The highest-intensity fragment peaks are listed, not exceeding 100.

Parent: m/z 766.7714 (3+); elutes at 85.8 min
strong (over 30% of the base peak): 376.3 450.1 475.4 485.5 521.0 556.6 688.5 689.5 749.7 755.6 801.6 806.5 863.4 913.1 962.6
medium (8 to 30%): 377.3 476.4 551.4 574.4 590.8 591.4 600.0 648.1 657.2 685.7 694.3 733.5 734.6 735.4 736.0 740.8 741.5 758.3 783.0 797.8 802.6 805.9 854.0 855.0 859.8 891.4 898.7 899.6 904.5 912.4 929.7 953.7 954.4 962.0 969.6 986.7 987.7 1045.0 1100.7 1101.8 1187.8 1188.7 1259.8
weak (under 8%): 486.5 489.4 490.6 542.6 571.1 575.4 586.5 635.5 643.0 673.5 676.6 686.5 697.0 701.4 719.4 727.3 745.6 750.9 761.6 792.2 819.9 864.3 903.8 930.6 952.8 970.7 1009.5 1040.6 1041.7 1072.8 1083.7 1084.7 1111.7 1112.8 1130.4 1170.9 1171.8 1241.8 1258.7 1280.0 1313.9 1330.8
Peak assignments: {"b13^2": 749.7, "b8^2": 521.0, "b9^2": 556.6, "y4": 688.5, "y2": 475.4, "b7^2": 485.5, "y1": 376.3, "b15^2": 863.4, "b6^2": 450.1, "y5": 801.6, "y4 M+1": 689.5, "b12^2": 685.7, "y7": 986.7, "b10^2": 600.0, "y9": 1187.8, "b14^2": 805.9, "y3": 574.4, "b15-18^2": 854.0, "y2 M+1": 476.4, "a5": 733.5, "y8": 1100.7, "b16^2": 912.4, "y6": 929.7, "b7": 969.6, "y8 M+1": 1101.8, "y1 M+1": 377.3, "b17^2": 962.0, "y3 M+1": 575.4, "y10": 1258.7, "b7 M+1": 970.7, "b5": 761.6, "y6 M+1": 930.6, "b8": 1040.6, "y10-17": 1241.8, "b9": 1111.7}
Match: (+229.16)-GYTPLHAAASNGQINVVK(+229.16)
How sure: very high, 99%
Modifications: a TMT 6/10/11-plex tag on the N-terminus and a TMT 6/10/11-plex tag on K18; Explained intensity: 51%; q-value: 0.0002; Protein match: Serine/threonine-protein phosphatase 6 regulatory ankyrin repeat subunit B (ANKRD44, Q8N8A2); Observed mass: 2297.292 Da; Order taken from the database: G1-L5

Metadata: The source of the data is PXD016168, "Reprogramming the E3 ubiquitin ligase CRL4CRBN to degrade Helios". Sample organism: Homo sapiens. Sample details: run type: fraction series; strain: Jurkat; material: cells; health: T-cell acute lymphoblastic leukemia cell line; time: 4 hours; tmt channels: vehicle (DMSO) x3, ALV1 1 µM, ALV2 1 µM; fraction: 22. Proteins were subjected to digestion with trypsin. The peptide ions were fragmented by CID; the mass spectrometer was Orbitrap Fusion Lumos. Fragments were measured at unit resolution, so match them within 0.5 m/z.